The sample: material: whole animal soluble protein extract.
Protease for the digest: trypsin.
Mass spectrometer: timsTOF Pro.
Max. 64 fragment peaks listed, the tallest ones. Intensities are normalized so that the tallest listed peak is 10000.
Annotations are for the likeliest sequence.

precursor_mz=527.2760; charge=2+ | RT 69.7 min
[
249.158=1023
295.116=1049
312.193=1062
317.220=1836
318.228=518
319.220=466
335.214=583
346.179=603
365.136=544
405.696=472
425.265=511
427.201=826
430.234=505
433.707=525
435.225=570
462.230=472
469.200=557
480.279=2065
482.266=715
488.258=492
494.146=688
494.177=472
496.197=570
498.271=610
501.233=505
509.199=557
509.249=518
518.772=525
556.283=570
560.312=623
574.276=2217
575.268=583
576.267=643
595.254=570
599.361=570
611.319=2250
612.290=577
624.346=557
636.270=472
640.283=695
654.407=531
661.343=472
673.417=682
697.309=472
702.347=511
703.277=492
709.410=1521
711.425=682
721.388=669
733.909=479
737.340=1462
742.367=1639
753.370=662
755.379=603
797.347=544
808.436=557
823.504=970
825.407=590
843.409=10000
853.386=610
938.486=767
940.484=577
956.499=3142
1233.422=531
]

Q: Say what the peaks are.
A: 317.220 [y3], 480.279 [y4], 611.319 [y5], 742.367 [y6], 843.409 [y7], 956.499 [y8], 312.193 [b3], 574.276 [b5], 737.340 [b6], 825.407 [y7-H2O], 938.486 [y8-H2O], 346.179 [internal-LTM]

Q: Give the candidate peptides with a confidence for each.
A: PLTMMYIGK - 99%

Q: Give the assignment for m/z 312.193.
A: What appears at m/z 312.193 is b3, namely the first 3 residues (PLT), charge 1+.

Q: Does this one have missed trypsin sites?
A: None were missed.

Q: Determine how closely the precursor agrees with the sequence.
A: The theoretical value, m/z 527.2772, yields a relative error of -2.3 ppm.